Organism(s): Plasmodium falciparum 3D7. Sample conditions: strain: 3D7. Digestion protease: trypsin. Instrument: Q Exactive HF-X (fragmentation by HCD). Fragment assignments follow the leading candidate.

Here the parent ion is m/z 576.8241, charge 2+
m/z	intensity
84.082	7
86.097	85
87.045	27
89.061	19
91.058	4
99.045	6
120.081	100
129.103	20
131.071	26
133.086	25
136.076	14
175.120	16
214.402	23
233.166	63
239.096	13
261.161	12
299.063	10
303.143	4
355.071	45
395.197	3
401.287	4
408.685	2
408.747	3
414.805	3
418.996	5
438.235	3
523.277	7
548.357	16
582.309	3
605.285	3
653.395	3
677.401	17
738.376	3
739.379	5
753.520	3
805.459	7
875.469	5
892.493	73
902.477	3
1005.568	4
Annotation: 86.097 = Imm-L/I | 120.081 = Imm-F | 175.120 = y1 | 233.166 = a2 | 261.161 = b2 | 401.287 = y3 | 438.235 = y7-17^2 | 548.357 = y4 | 677.401 = y5 | 805.459 = y6 | 875.469 = y7-17 | 892.493 = y7 | 1005.568 = y8
Peptide: FLSQEFILR
Probability: 0.99
Not ruled out: none close
Modified residues: none | Calculated mass: 1151.6339 Da | Error: -0.2 ppm | Neutral mass: 1151.634 Da